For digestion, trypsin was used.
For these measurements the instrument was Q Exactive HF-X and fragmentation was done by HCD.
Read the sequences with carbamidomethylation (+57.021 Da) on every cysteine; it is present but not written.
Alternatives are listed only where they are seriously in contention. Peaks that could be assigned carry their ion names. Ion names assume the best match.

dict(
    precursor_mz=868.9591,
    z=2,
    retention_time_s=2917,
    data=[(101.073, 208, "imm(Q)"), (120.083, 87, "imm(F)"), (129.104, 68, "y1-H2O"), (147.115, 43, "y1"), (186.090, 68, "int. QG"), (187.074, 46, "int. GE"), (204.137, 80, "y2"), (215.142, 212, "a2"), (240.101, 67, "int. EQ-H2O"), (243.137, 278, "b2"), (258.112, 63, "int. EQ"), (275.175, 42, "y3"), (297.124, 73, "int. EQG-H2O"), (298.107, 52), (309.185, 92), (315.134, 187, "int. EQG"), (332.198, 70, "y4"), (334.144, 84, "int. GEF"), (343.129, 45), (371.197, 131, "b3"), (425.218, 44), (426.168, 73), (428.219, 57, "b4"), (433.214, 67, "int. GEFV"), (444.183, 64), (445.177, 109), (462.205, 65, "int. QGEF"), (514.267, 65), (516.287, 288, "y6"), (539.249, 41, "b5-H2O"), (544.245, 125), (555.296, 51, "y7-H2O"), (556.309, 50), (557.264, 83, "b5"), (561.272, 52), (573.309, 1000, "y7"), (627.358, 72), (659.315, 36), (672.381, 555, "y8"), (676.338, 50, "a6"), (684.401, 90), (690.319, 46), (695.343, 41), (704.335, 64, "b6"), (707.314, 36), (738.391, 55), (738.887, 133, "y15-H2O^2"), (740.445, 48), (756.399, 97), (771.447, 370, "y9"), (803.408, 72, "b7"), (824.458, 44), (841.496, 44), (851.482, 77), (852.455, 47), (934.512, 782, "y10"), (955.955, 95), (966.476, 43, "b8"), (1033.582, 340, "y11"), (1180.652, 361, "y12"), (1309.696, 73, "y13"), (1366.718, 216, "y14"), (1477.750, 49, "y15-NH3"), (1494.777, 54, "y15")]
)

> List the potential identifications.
{"IEQGEFVYVVGPSGAGK": "confident, 99%"}

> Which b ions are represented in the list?
b2, b3, b4, b5, b6, b7 and b8.

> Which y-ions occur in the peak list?
y1, y2, y3, y4, y6, y7, y8, y9, y10, y11, y12, y13, y14 and y15.